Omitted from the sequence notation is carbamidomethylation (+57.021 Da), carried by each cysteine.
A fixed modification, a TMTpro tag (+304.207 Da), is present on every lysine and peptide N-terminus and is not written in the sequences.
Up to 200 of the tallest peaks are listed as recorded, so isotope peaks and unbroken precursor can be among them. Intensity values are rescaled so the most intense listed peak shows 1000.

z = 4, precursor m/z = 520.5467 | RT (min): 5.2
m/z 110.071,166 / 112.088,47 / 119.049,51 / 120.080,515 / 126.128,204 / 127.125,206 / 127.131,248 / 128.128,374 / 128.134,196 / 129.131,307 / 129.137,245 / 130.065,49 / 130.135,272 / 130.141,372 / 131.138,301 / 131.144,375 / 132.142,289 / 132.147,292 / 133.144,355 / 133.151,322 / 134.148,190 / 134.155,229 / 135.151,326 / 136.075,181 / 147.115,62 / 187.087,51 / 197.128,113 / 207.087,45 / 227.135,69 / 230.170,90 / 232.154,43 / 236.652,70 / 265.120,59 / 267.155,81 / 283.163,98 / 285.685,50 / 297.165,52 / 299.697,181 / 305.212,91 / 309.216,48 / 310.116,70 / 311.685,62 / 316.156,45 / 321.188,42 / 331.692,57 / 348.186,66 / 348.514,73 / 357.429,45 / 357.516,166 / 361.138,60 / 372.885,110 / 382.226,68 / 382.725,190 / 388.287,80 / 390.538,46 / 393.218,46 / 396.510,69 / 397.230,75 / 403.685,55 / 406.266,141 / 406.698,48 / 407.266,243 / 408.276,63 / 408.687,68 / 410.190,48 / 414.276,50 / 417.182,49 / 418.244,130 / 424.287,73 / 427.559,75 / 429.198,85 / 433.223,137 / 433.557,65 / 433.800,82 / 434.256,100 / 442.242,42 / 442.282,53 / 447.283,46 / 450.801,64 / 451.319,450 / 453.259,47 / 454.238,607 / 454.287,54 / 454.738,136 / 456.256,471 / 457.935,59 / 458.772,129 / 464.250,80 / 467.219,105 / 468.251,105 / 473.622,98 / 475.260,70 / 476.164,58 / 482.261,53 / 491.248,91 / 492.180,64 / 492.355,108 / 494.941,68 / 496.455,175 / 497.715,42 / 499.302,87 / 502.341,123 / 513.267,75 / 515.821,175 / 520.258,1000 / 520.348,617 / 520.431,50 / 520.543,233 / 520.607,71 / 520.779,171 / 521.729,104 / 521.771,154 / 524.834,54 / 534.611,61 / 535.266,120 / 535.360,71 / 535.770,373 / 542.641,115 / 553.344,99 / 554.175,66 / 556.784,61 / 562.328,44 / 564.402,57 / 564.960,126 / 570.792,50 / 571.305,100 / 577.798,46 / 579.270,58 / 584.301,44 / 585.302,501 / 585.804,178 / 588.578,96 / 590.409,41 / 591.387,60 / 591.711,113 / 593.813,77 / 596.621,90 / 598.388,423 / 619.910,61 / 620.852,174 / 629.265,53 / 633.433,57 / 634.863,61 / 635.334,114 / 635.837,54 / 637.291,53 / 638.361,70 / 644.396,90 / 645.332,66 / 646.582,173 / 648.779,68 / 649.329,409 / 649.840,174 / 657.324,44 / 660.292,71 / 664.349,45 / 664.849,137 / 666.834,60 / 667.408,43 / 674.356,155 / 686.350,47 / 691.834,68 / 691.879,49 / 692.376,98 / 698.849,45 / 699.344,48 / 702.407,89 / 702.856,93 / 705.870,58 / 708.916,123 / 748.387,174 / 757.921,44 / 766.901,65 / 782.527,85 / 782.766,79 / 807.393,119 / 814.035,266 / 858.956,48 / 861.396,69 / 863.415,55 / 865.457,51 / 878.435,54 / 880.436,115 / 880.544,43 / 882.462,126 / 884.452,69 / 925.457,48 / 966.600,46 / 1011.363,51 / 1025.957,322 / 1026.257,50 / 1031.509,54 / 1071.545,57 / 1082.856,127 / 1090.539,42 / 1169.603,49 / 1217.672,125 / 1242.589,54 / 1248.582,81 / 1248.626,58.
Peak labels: 454.24 -> b(6)(2+) | 120.08 -> imm(F) | 585.30 -> b(8)(2+) | 451.32 -> y(1) | 598.39 -> y(2) | 649.33 -> b(9)(2+) | 131.14 -> reporter | 128.13 -> reporter | 535.77 -> b(7)(2+) | 130.14 -> reporter | 133.14 -> reporter | 135.15 -> reporter | 133.15 -> reporter | 129.13 -> reporter | 131.14 -> reporter | 132.15 -> reporter | 132.14 -> reporter | 130.14 -> reporter | 127.13 -> reporter | 129.14 -> reporter | 520.54 -> precursor(4+) | 134.16 -> reporter | 127.13 -> reporter | 126.13 -> reporter | 128.13 -> reporter | 134.15 -> reporter | 299.70 -> y(2)(2+) | 136.08 -> imm(Y) | 585.80 -> b(8)(2+) M+1 | 110.07 -> imm(H) | 357.52 -> b(7)(3+) | 433.22 -> b(9)(3+) | 454.74 -> b(6)(2+) M+1 | 305.21 -> intact tag | 310.12 -> int. GHD | 433.56 -> b(9)(3+) M+1 | 705.87 -> b(10)(2+) | 414.28 -> a(1) | 1169.60 -> b(8) | 390.54 -> b(8)(3+)
Hits:
1. HGVGHDYVQLAFK (very high)
Modified residues: only the fixed ones; Calculated monoisotopic mass: 2078.1558 Da; Error: +0.9 ppm; Organism: Homo sapiens; Neutral mass: 2078.158 Da; Stretches of unproven order: H1-D6

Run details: The sample analysed here came from Homo sapiens. Conditions of this sample: run type: fraction series; material: spinal cord tissue; extract: high-pH reversed-phase peptide fraction; fraction: 06. Protein digestion was performed with trypsin. Instrument: Orbitrap Astral, HCD.